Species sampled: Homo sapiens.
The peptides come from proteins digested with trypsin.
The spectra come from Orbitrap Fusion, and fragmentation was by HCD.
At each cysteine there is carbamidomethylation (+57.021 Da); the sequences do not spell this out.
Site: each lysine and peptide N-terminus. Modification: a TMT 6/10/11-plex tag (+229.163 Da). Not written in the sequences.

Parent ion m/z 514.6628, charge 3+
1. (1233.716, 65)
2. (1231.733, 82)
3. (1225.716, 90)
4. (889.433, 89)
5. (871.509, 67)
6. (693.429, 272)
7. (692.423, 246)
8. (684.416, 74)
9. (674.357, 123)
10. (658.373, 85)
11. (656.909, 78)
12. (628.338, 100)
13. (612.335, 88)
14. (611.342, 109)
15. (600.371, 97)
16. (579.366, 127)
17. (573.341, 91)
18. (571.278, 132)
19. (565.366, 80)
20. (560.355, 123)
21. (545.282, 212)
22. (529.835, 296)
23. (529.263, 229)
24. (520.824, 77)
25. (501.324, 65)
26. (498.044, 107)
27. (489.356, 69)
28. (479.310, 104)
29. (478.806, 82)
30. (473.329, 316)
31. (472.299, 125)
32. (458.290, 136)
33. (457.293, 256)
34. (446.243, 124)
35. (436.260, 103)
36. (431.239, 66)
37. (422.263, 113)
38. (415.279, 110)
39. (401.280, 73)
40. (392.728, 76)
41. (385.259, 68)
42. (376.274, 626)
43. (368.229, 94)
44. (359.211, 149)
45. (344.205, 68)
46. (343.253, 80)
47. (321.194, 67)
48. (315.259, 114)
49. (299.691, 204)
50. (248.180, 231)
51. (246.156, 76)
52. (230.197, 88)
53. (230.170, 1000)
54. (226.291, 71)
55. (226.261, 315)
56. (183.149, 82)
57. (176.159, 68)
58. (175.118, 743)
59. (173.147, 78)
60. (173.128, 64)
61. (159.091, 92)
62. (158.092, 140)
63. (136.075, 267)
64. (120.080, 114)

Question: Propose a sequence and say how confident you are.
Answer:
1. IKEQTVPIR (98%)

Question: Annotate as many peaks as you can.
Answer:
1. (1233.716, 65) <?>
2. (1231.733, 82) <?>
3. (1225.716, 90) <?>
4. (889.433, 89) <?>
5. (871.509, 67) <?>
6. (693.429, 272) <?>
7. (692.423, 246) <?>
8. (684.416, 74) <?>
9. (674.357, 123) <?>
10. (658.373, 85) <?>
11. (656.909, 78) <?>
12. (628.338, 100) <?>
13. (612.335, 88) <?>
14. (611.342, 109) <?>
15. (600.371, 97) <y8^2>
16. (579.366, 127) <b6^2>
17. (573.341, 91) <?>
18. (571.278, 132) <?>
19. (565.366, 80) <?>
20. (560.355, 123) <?>
21. (545.282, 212) <?>
22. (529.835, 296) <b5^2>
23. (529.263, 229) <?>
24. (520.824, 77) <b5-H2O^2>
25. (501.324, 65) <?>
26. (498.044, 107) <?>
27. (489.356, 69) <?>
28. (479.310, 104) <b4^2>
29. (478.806, 82) <?>
30. (473.329, 316) <?>
31. (472.299, 125) <?>
32. (458.290, 136) <?>
33. (457.293, 256) <?>
34. (446.243, 124) <?>
35. (436.260, 103) <?>
36. (431.239, 66) <?>
37. (422.263, 113) <?>
38. (415.279, 110) <b3^2>
39. (401.280, 73) <?>
40. (392.728, 76) <?>
41. (385.259, 68) <y3>
42. (376.274, 626) <?>
43. (368.229, 94) <y3-NH3>
44. (359.211, 149) <?>
45. (344.205, 68) <?>
46. (343.253, 80) <b1>
47. (321.194, 67) <?>
48. (315.259, 114) <a1>
49. (299.691, 204) <?>
50. (248.180, 231) <?>
51. (246.156, 76) <?>
52. (230.197, 88) <?>
53. (230.170, 1000) <cleaved tag>
54. (226.291, 71) <?>
55. (226.261, 315) <?>
56. (183.149, 82) <?>
57. (176.159, 68) <?>
58. (175.118, 743) <y1>
59. (173.147, 78) <?>
60. (173.128, 64) <?>
61. (159.091, 92) <?>
62. (158.092, 140) <y1-NH3>
63. (136.075, 267) <?>
64. (120.080, 114) <?>